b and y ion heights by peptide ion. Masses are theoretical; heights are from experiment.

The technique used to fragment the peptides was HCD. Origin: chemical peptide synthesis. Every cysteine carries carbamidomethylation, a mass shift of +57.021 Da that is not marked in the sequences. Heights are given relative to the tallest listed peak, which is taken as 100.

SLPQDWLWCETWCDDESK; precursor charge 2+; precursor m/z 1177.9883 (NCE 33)
147.113	11	y1
234.145	42	y2
363.187	15	y3
478.214	22	y4
593.241	47	y5
753.272	96	y6
939.351	73	y7
1040.399	55	y8
1077.930	35	y16 2+
1169.442	19	y9
1329.472	79	y10
1515.552	100	y11
1628.636	16	y12

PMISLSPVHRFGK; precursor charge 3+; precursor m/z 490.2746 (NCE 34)
147.113	63	y1
204.134	21	y2
229.101	82	b2
254.156	18	y4 2+
322.685	20	y5 2+
351.203	15	y3
420.746	76	y7 2+
429.217	21	b4
464.262	65	y8 2+
507.304	30	y4
564.320	41	y10 2+
620.862	25	y11 2+
644.363	84	y5
686.382	25	y12 2+
743.431	23	y6
825.454	34	b8
840.484	100	y7
927.516	58	y8

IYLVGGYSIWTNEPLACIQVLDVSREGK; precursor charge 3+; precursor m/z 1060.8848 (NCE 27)
277.155	86	b2
390.239	63	b3
489.307	10	b4
766.413	8	b7
790.405	11	y7
842.956	18	y15 2+
903.489	9	y8
964.499	17	y17 2+
966.529	10	b9
1002.558	8	y9
1015.023	27	y18 2+
1108.062	62	y19 2+
1164.604	18	y20 2+
1208.120	39	y21 2+
1289.652	16	y22 2+
1318.163	21	y23 2+
1346.674	100	y24 2+
1396.208	34	y25 2+
1452.750	16	y26 2+
1684.905	8	y15

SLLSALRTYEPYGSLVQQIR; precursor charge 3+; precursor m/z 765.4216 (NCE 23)
175.119	8	y1
201.123	26	b2
272.664	1	y4 2+
288.203	6	y2
314.207	12	b3
322.198	4	y5 2+
378.740	3	y6 2+
401.239	4	b4
416.262	9	y3
421.758	1	b8 2+
422.256	2	y7 2+
450.767	3	y8 2+
472.277	3	b5
503.290	3	b9 2+
532.298	1	y9 2+
544.320	34	y4
567.811	16	b10 2+
580.825	100	y10 2+
585.361	2	b6
616.338	15	b11 2+
643.389	47	y5
645.346	5	y11 2+
697.869	5	b12 2+
726.380	13	b13 2+
726.878	8	y12 2+
741.462	5	b7
756.473	12	y6
769.896	14	b14 2+
777.402	1	y13 2+
826.438	6	b15 2+
842.509	4	b8
843.505	15	y7
855.452	7	y14 2+
875.972	7	b16 2+
900.526	31	y8
911.994	11	y15 2+
940.002	1	b17 2+
947.513	9	y16 2+
991.029	37	y17 2+
1004.031	3	b18 2+
1005.573	10	b9
1047.571	29	y18 2+
1060.573	2	b19 2+
1063.589	6	y9
1134.615	57	b10
1160.642	22	y10
1289.685	2	y11
1394.731	3	b12
1451.753	2	b13
1452.748	1	y12
1538.785	2	b14

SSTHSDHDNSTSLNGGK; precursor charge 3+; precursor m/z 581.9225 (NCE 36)
147.113	56	y1
175.071	27	b2
204.134	38	y2
261.156	98	y3
375.199	70	y4
376.652	16	b7 2+
413.178	11	b4
434.165	77	b8 2+
488.283	46	y5
491.186	56	b9 2+
534.703	28	b10 2+
565.265	9	y11 2+
575.315	100	y6
615.237	14	b6
666.295	13	y13 2+
676.362	59	y7
734.824	28	y14 2+
752.296	11	b7
763.394	63	y8
785.348	25	y15 2+
867.323	12	b8
877.437	39	y9
981.366	10	b9
992.464	26	y10

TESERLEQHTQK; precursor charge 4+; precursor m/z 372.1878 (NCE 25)
147.113	6	y1
188.613	1	y3 2+
231.098	10	b2
257.143	4	y4 2+
275.171	1	y2
321.172	4	y5 2+
347.193	1	y8 3+
358.682	1	b6 2+
376.219	9	y3
390.207	3	y9 3+
419.218	100	y10 3+
423.204	4	b7 2+
447.213	1	b11 3+
462.232	19	y11 3+
513.278	6	y4
520.286	2	y8 2+
555.762	4	b9 2+
584.807	3	y9 2+
628.323	6	y10 2+
641.337	2	y5